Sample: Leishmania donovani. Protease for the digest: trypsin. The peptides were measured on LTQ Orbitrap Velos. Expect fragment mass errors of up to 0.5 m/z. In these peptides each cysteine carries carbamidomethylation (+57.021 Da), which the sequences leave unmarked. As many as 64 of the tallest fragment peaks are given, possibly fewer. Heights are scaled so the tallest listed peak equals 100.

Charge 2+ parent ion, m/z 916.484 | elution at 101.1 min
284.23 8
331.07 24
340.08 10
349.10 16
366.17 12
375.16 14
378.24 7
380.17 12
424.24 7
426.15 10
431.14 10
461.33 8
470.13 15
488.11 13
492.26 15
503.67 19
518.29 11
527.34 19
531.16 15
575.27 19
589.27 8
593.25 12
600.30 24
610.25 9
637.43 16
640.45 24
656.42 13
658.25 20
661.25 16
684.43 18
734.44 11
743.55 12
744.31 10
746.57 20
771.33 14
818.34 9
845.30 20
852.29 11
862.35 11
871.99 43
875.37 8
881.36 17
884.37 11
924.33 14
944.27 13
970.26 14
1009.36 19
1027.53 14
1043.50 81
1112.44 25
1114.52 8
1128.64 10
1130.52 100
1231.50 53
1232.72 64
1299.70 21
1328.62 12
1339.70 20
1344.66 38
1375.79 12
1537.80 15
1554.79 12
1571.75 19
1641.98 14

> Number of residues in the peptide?
16 residues long.

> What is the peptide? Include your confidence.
{"LCTLITSPQNQTTLNK": "99%"}

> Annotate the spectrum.
- 375.16: b3
- 470.13: b4-H2O
- 488.11: b4
- 771.33: b7-H2O
- 818.34: y7
- 1043.50: y9
- 1128.64: b10
- 1130.52: y10
- 1231.50: y11
- 1339.70: b12-H2O
- 1344.66: y12
- 1554.79: b14-NH3
- 1571.75: b14

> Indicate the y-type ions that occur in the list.
y7, y9, y10, y11 and y12.